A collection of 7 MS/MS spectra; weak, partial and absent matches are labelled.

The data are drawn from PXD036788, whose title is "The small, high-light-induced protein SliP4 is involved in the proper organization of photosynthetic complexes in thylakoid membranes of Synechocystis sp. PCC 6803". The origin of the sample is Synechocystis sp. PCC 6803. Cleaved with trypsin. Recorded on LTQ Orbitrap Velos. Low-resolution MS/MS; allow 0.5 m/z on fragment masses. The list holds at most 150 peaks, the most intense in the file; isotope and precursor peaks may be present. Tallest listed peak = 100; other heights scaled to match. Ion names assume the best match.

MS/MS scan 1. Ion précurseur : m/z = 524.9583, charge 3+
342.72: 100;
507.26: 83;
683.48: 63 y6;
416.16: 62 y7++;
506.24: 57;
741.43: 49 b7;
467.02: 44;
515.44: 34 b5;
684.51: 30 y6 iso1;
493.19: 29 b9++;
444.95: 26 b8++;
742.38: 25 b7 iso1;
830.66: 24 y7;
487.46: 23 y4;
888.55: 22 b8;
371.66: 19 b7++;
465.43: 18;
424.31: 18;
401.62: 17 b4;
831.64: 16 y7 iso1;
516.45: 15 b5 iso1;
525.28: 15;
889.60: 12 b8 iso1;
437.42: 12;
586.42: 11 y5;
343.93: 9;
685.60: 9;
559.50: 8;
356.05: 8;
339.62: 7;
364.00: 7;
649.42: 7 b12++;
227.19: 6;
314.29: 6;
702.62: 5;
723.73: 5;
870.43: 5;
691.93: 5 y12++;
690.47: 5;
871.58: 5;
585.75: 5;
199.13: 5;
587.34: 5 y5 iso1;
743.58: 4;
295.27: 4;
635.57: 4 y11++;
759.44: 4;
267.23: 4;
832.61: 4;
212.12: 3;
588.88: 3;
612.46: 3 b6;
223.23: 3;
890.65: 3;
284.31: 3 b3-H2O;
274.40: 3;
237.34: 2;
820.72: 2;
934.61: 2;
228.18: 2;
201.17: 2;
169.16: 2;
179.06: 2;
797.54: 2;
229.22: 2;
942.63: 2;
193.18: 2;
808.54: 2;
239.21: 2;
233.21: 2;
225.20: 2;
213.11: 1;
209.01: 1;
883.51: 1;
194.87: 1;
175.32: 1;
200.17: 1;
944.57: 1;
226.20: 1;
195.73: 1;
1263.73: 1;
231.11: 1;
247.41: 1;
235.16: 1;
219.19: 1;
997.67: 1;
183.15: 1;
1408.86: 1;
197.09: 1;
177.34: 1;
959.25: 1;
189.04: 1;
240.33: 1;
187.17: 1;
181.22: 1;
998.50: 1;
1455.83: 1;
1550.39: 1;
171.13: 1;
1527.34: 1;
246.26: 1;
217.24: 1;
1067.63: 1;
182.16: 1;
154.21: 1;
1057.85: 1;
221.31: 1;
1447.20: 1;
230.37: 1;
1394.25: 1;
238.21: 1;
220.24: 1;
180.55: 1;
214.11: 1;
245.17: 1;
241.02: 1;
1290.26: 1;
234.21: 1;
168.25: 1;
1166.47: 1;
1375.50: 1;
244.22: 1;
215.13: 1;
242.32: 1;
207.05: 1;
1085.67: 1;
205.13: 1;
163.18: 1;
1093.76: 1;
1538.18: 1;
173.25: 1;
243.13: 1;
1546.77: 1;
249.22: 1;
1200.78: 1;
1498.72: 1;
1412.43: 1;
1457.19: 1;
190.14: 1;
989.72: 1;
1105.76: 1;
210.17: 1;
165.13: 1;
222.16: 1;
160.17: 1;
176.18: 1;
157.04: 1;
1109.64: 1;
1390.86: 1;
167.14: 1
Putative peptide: TSLVNPEFPVNVVR picked at isotope +2 (very high)
Calculated mass: 1569.8515 Da | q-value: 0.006 | Residues the ladder does not order: T1-S2, N11-V12, V13-R14

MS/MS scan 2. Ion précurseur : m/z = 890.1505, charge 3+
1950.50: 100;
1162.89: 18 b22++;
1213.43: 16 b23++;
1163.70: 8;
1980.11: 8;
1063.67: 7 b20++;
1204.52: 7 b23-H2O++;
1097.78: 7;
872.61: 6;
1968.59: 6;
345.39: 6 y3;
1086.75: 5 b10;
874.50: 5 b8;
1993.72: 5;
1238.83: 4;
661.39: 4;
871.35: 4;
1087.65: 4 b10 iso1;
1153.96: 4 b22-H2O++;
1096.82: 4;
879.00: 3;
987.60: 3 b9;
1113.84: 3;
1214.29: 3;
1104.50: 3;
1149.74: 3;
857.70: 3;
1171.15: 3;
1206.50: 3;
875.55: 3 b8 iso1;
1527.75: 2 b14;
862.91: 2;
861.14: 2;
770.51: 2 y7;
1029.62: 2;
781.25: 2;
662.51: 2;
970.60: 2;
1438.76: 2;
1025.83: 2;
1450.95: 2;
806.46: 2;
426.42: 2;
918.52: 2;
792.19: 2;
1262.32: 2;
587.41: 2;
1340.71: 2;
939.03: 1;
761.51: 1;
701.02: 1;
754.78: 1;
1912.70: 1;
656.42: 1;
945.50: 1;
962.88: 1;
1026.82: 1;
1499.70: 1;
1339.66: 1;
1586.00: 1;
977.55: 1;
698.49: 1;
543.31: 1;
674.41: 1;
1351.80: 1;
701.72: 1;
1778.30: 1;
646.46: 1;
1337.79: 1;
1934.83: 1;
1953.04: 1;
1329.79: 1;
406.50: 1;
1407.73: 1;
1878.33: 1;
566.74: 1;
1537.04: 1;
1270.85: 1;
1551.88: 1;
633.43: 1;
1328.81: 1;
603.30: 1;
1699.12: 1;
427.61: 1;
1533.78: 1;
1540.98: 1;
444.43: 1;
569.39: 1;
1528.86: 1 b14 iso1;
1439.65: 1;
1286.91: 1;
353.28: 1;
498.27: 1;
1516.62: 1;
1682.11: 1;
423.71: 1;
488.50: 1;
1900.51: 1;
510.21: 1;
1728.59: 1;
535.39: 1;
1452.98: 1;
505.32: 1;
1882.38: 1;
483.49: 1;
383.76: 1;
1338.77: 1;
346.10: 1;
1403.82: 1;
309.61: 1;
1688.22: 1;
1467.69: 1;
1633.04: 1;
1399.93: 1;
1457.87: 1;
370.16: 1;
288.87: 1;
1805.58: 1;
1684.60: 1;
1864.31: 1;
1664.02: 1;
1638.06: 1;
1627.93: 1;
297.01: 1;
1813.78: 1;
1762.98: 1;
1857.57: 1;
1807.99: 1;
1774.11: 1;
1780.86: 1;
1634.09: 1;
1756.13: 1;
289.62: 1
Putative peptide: SLAFVQEVIVNQAQGNSLNLVVTPQ (high)
Calculated mass: 2667.4232 Da | Precursor mass error: +2.4 ppm | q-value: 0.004 | Residues the ladder does not order: S1-V8, N11-Q14, G15-L18, N19-L20, P24-Q25

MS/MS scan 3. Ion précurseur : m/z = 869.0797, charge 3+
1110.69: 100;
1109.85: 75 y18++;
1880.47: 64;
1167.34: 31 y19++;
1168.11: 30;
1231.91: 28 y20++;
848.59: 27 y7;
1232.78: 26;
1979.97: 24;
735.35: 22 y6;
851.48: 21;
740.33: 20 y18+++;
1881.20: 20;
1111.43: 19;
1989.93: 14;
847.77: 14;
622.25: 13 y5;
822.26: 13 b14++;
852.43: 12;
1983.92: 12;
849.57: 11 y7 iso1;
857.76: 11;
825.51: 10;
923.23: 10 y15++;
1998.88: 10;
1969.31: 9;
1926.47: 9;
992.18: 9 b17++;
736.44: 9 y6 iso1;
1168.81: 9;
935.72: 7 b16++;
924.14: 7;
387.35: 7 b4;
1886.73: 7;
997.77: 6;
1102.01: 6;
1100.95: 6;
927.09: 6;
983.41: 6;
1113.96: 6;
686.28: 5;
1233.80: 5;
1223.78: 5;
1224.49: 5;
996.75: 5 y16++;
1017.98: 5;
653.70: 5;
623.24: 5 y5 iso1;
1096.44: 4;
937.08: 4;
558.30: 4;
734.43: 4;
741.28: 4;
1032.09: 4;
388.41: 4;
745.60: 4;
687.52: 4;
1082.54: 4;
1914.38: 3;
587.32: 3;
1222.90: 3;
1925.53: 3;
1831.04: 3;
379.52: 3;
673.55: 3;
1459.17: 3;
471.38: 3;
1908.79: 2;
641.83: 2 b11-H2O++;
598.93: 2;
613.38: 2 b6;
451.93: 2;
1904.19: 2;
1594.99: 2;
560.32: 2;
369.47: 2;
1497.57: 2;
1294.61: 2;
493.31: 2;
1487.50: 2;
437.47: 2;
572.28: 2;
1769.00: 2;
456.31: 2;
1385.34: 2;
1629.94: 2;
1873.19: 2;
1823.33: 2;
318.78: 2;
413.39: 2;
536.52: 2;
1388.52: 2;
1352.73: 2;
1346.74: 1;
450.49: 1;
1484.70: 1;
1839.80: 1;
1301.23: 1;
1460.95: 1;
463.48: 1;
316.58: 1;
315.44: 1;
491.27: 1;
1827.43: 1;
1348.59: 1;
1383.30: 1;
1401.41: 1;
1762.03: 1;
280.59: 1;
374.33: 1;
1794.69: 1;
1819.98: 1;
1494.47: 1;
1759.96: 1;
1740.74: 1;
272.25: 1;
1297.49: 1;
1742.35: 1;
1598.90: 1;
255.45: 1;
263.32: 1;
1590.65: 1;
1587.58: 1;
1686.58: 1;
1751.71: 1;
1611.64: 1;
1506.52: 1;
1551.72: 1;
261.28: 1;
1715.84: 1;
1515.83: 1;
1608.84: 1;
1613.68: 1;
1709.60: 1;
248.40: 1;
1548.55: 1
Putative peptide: AAEDPEFETFYTKNILLNEGM[+15.9949]R picked at isotope +1 (moderate); else AAEDPEFETFYTKN[+0.9840]ILLNEGM[+15.9949]R (very low)
Either deamidation, or the instrument picked a heavier isotope.

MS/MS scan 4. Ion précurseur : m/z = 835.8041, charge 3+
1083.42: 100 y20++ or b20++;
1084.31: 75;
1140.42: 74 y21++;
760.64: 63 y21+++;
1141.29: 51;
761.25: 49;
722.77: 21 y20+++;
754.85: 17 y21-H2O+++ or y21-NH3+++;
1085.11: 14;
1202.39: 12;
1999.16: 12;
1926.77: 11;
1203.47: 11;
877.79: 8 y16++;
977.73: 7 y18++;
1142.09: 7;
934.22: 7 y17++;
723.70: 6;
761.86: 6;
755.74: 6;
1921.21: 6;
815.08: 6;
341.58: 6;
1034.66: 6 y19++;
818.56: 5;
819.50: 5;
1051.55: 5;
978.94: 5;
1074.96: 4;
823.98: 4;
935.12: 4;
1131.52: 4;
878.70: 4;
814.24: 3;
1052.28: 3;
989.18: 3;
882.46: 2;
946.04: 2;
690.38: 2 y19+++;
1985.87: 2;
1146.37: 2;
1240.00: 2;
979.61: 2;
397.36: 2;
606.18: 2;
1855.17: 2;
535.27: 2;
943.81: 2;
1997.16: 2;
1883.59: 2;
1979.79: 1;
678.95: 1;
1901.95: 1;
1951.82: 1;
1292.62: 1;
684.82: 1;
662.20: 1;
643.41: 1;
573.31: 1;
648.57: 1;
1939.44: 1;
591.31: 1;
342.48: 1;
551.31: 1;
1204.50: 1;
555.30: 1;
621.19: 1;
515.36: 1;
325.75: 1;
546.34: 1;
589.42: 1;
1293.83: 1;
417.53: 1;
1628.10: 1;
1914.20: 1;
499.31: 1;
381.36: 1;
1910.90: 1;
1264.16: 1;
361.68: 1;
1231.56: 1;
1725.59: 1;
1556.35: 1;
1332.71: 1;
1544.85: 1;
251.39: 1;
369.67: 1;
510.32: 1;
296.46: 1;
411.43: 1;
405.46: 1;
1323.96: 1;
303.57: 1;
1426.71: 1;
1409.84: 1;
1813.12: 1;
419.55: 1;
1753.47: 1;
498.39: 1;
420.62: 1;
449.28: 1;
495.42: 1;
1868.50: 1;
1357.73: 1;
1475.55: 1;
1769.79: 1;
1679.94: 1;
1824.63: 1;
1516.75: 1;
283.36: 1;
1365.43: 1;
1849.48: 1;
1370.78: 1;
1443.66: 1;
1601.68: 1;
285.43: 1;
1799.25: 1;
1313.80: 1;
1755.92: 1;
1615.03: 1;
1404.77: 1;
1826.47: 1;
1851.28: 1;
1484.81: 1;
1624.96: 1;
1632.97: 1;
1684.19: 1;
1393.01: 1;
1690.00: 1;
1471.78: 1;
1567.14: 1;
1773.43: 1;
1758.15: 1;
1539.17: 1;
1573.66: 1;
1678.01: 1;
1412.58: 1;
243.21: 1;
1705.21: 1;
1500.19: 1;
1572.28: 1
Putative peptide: LINPNSIETM[+15.9949]LLAEGTLKPIPPK (high)
Calculated mass: 2504.3924 Da | Precursor mass error: -0.8 ppm | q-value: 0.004 | Residues the ladder does not order: E8-K23

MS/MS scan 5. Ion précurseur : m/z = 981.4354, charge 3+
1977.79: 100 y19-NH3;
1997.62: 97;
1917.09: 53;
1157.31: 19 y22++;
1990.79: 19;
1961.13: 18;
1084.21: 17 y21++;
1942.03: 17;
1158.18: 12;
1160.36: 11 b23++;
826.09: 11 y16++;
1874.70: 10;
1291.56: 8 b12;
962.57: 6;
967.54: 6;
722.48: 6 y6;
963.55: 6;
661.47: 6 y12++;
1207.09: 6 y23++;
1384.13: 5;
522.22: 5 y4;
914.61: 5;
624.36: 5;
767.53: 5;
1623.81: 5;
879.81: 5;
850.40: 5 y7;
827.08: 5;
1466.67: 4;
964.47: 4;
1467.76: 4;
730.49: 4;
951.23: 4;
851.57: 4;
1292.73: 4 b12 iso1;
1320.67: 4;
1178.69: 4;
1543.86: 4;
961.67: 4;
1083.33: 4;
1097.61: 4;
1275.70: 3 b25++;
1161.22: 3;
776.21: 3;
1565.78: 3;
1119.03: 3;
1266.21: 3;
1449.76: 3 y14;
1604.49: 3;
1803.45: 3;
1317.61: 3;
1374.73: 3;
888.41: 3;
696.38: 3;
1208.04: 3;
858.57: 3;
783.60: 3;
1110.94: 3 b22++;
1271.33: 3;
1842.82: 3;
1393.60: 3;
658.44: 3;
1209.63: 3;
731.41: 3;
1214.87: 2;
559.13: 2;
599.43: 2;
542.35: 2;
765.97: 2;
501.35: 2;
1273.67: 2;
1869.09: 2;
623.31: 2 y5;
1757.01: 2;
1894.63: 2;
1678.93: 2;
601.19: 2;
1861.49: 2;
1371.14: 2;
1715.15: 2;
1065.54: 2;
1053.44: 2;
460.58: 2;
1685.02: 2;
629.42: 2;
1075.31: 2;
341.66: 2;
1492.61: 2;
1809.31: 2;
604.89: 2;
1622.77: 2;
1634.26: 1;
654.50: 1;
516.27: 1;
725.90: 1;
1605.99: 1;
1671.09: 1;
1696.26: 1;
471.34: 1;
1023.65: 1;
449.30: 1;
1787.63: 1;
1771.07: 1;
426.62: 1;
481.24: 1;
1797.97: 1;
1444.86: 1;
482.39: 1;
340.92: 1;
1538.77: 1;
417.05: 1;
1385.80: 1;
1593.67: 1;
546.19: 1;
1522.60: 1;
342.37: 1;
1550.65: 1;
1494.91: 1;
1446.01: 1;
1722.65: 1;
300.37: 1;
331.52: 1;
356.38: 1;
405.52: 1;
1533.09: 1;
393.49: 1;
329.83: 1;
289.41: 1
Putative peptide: AAEEEVFGDDEVTTGAGGDLQ[+0.9840]QVTEM[+15.9949]AR (low); else AAEEEVFGDDEVTTGAGGDLQQ[+0.9840]VTEM[+15.9949]AR (very low)
Localization is not certain.

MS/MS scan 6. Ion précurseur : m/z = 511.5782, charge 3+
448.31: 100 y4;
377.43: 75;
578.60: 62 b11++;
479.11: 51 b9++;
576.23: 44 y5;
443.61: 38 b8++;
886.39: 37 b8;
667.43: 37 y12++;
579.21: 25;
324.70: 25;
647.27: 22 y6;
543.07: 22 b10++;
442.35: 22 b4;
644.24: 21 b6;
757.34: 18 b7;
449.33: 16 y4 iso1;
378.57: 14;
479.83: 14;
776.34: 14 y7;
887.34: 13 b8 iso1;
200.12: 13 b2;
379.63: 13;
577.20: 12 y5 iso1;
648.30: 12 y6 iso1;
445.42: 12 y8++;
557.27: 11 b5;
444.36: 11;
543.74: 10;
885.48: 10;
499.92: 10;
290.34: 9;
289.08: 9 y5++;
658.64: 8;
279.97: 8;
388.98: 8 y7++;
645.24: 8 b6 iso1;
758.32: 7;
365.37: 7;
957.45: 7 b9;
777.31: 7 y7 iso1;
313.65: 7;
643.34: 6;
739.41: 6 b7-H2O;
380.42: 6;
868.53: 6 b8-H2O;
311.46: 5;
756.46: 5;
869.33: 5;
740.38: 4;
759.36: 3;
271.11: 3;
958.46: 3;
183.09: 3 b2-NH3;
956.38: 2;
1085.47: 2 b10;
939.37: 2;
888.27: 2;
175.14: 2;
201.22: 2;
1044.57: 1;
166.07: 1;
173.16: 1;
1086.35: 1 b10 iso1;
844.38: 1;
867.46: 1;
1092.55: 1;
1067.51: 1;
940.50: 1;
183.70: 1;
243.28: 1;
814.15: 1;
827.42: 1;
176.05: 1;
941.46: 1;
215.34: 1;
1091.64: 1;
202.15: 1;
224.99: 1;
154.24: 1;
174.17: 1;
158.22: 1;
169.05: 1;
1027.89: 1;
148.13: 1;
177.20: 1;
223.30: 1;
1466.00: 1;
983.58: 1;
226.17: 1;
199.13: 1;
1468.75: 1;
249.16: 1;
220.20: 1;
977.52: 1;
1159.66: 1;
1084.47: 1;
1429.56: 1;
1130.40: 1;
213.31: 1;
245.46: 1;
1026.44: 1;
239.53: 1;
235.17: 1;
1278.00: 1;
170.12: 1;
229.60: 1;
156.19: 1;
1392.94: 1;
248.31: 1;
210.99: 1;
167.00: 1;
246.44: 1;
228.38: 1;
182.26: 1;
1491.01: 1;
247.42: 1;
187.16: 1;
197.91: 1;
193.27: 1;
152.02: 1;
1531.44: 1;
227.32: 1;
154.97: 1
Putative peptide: AQLEN[+0.9840]SLEAQASDR (very high)
Calculated mass: 1531.7114 Da | Precursor mass error: +0.9 ppm | Residues the ladder does not order: A1-Q2, L3-E4, S12-R14

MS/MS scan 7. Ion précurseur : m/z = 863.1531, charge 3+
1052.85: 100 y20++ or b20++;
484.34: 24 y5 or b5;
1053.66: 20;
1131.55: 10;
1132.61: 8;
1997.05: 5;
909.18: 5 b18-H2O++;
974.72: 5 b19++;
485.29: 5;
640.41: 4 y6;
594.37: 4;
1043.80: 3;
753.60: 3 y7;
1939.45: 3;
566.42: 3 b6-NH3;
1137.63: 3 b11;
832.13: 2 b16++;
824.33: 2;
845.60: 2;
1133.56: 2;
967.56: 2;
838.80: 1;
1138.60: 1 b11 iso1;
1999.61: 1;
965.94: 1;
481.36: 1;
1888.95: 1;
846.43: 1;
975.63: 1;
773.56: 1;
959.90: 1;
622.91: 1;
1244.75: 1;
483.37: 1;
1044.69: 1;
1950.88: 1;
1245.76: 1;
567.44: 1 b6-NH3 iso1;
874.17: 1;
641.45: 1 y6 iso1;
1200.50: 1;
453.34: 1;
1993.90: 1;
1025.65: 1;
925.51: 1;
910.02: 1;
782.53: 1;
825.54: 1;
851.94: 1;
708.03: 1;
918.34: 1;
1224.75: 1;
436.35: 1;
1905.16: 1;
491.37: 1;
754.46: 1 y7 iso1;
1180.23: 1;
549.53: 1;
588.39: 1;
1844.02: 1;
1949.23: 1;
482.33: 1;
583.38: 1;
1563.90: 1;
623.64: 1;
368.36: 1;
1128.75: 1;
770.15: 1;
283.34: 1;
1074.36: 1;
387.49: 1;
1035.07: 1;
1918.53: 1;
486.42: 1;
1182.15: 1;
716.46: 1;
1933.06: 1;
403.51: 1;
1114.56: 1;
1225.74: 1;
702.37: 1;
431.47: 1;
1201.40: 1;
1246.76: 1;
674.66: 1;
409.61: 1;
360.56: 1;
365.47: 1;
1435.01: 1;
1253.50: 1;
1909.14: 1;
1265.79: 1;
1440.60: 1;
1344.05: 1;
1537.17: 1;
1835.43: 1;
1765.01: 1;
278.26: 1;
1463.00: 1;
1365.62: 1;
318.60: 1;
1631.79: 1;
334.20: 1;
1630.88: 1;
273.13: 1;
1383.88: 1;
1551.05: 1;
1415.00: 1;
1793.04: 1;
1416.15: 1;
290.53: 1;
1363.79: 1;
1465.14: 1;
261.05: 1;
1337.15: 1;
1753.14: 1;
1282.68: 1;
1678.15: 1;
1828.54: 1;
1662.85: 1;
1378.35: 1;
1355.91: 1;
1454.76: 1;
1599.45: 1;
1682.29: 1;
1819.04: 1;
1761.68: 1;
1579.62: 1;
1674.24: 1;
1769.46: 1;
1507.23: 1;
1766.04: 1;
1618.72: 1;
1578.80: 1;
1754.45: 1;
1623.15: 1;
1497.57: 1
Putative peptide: SVPSLVQQANLSPLEVTALRPPTIG (high)
Calculated mass: 2586.4381 Da | Precursor mass error: -0.2 ppm | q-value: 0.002 | Residues the ladder does not order: S1-L11, S12-V16, T17-A18, R20-G25